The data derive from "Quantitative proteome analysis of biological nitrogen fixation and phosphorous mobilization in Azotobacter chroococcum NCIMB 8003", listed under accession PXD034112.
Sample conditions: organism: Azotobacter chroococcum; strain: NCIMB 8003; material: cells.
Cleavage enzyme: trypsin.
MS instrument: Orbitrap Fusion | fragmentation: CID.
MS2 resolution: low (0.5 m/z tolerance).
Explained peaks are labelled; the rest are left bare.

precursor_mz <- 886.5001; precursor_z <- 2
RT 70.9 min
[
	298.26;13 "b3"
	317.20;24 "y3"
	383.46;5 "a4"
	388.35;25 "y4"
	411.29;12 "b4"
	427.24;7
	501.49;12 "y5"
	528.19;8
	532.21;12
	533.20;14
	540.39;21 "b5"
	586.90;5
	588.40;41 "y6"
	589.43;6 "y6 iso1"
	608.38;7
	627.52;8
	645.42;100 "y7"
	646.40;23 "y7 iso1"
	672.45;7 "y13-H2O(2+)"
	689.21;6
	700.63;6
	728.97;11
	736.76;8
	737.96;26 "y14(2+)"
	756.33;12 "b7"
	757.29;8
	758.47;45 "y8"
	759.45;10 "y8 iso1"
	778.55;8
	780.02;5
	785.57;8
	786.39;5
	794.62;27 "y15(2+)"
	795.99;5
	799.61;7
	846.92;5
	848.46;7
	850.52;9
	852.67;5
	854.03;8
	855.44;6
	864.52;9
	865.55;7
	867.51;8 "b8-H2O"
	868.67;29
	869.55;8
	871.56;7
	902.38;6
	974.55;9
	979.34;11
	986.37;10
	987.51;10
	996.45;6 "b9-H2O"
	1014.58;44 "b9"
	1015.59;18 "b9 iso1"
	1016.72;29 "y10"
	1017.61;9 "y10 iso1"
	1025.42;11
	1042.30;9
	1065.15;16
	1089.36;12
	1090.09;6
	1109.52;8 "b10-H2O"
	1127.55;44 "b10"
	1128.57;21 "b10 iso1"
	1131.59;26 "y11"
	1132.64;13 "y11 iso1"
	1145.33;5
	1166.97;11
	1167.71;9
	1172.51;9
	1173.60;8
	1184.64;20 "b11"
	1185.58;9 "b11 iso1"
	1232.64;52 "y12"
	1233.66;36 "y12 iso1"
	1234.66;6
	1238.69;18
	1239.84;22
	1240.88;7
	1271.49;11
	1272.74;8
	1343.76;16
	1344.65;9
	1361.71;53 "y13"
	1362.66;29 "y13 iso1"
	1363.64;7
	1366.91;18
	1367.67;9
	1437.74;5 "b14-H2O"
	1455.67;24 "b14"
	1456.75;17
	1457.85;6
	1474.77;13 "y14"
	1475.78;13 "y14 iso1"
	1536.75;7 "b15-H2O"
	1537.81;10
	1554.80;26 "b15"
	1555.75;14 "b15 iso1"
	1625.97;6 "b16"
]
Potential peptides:
1. ALLIETDEELGSLAVAK [uncertain, 50%]
2. AILIETDEELGSLAVAK [uncertain, 50%]
The sequence fits with Ile and with Leu.